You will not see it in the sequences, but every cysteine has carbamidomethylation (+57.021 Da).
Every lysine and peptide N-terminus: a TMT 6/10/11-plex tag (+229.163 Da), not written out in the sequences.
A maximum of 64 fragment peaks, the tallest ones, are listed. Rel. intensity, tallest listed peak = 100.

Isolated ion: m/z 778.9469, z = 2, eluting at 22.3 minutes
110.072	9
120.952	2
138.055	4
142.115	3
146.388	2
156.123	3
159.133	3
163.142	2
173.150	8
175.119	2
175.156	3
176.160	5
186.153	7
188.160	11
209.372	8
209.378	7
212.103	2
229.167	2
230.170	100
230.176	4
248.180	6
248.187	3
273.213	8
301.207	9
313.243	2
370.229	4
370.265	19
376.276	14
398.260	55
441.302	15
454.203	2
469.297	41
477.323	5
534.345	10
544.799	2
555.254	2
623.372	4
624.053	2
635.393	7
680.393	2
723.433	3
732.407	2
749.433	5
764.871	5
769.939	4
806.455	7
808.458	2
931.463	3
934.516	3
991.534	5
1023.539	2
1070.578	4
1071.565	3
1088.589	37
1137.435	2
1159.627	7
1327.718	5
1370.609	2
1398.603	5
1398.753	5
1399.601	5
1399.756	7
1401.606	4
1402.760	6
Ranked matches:
1. PAAPGGAGNTGTK [firm]
Mass error: +4.4 ppm
Backbone bonds with an ion: 11 of 12
From protein: Cytoskeleton-associated protein 5 (CKAP5, Q14008)
Protein positions: 560-572
Species: Homo sapiens
Measured neutral mass: 1555.879 Da
Residues whose order the peaks leave open: P1-A2
Labelled peaks: 230.170 = cleaved tag; 398.260 = b2; 469.297 = b3; 1088.589 = y10; 370.265 = a2; 441.302 = a3; 376.276 = y1; 534.345 = y3; 635.393 = y4; 806.455 = y6; 1159.627 = y11; 991.534 = y9; 477.323 = y2; 749.433 = y5; 769.939 = parent-H2O++; 1070.578 = y10-H2O; 623.372 = b5; 934.516 = y8; 1071.565 = y10-NH3; 808.458 = b8; 732.407 = y5-NH3; 212.103 = internal PGG; 454.203 = internal PGGAGN; 680.393 = b6; 1023.539 = b10; 544.799 = y10++

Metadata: Source organism: Homo sapiens. Conditions of this sample: run type: fraction series; material: cells; fraction: 5. Enzymatic digestion was performed using trypsin. Measured on Q Exactive HF (HCD).